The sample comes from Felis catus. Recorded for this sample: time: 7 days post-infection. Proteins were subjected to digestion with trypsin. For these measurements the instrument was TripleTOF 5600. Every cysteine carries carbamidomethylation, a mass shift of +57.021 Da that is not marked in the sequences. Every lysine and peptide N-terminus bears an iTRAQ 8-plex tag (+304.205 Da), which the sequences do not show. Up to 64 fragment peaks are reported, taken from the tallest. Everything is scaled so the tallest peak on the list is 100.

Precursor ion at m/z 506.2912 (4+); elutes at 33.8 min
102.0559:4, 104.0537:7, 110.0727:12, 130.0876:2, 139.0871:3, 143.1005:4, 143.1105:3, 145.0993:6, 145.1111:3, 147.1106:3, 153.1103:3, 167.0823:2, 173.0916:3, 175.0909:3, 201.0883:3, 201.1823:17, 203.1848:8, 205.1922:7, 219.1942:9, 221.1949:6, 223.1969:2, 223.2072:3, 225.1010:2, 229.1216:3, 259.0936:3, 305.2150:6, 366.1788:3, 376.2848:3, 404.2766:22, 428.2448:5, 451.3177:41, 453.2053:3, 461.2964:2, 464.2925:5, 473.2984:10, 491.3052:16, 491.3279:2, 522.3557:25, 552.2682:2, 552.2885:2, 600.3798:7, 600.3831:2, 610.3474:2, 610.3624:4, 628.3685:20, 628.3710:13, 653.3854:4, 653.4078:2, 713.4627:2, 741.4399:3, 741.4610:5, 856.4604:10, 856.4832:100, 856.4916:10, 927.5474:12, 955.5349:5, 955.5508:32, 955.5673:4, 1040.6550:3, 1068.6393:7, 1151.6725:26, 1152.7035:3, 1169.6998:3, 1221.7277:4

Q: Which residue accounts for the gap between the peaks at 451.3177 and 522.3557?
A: The match is alanine (A): gap 71.0380, residue mass 71.0371.

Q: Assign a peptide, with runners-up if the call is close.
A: VSHIDVITAEMAK
Posterior probability: 99%
Other contenders: none

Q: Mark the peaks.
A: 856.4832 (b5); 451.3177 (y1); 955.5508 (b6); 1151.6725 (b8-H2O); 522.3557 (y2); 404.2766 (b1); 491.3052 (b2); 628.3710 (b3); 110.0727 (immonium H); 473.2984 (b2-H2O); 104.0537 (immonium M); 1068.6393 (b7); 600.3798 (a3); 305.2150 (whole tag); 741.4610 (b4); 610.3624 (b3-H2O); 653.3854 (y3); 102.0559 (immonium E); 453.2053 (internal-SHID); 366.1788 (internal-HID); 1169.6998 (b8); 376.2848 (a1); 173.0916 (internal-TA); 201.0883 (internal-AE); 713.4627 (a4)

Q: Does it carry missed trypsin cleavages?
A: No missed cleavages.

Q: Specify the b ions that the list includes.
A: b1, b2, b3, b4, b5, b6, b7 and b8.